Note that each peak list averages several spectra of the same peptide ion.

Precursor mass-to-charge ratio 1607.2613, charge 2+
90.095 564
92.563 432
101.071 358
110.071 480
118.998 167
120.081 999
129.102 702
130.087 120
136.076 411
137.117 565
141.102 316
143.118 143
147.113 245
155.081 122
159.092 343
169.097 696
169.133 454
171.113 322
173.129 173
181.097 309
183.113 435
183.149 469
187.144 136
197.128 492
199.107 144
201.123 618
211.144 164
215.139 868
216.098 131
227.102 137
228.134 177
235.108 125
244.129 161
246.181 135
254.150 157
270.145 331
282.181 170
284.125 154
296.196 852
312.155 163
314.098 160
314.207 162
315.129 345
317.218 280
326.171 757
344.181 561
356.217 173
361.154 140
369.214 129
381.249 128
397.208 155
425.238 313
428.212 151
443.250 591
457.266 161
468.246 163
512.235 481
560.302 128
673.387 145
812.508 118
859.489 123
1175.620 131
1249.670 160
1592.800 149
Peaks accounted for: 120.081 = F immonium; 129.102 = y1-H2O; 130.087 = y1-NH3; 147.113 = y1; 173.129 = a2; 183.113 = b2-H2O; 201.123 = b2; 246.181 = y2; 296.196 = b3-H2O; 314.207 = b3; 315.129 = int. NEA; 317.218 = y3; 326.171 = int. PID; 344.181 = int. TLE; 356.217 = int. LEL; 361.154 = int. LSGC; 397.208 = int. PIDA; 425.238 = b4-H2O; 428.212 = int. LNEA; 443.250 = b4; 457.266 = int. TLEL; 512.235 = int. PIDAD; 560.302 = y5; 673.387 = y6; 859.489 = y8; 1249.670 = y11; 1592.800 = y14
Proposed peptide: VTLELSGCPIDADGFCPMDKFDSVLNEAVK - probable
Formula: C140H221N33O47S3; Protein's organism: Escherichia coli

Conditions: Organism(s): Escherichia coli. Acquired with HCD fragmentation.